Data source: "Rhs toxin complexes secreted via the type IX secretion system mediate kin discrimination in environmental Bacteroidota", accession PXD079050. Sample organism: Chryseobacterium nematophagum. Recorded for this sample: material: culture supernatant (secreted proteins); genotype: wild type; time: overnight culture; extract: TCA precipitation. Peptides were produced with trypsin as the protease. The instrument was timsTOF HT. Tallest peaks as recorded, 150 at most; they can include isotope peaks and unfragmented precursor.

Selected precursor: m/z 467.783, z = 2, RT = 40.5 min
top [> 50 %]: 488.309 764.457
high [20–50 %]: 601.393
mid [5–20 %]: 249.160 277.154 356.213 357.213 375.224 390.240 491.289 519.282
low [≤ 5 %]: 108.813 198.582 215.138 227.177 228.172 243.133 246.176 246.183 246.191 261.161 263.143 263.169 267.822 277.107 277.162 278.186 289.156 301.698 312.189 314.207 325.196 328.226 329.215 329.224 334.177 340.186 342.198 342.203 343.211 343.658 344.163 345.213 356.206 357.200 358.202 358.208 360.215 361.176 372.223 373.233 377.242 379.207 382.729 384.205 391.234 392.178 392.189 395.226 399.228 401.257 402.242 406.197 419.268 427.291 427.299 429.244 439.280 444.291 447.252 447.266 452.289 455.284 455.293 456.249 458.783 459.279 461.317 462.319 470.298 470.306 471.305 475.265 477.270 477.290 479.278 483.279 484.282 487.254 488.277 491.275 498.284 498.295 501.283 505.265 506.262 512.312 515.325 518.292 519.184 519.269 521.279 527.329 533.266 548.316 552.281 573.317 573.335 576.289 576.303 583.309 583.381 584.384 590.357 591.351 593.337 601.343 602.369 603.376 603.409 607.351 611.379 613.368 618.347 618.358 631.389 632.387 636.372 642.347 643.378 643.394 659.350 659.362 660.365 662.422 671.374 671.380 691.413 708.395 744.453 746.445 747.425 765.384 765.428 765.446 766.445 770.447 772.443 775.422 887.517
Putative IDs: {"GIYIIEVK": "99%"}
Mods: none
Molecular formula: C45H75N9O12
Calculated monoisotopic mass: 933.5535 Da
Matched intensity: 77%
Measured neutral mass: 933.551 Da
Residues whose order the peaks leave open: G1-I2, V7-K8
Peak identities:
215.138 int. IE-CO
227.177 int. II
228.172 y2-H2O
243.133 int. IE
246.183 y2
249.160 int. IY-CO
277.154 int. IY
334.177 b3
342.203 int. IEV
357.213 y3-H2O
358.202 y3-NH3
375.224 y3
382.729 y6++
390.240 int. IYI
455.284 int. IIEV
458.783 prec-H2O++
470.298 y4-H2O
488.309 y4
519.282 int. YIIE
583.381 y5-H2O
601.393 y5
671.380 b6-H2O
746.445 y6-H2O
747.425 y6-NH3
764.457 y6
770.447 b7-H2O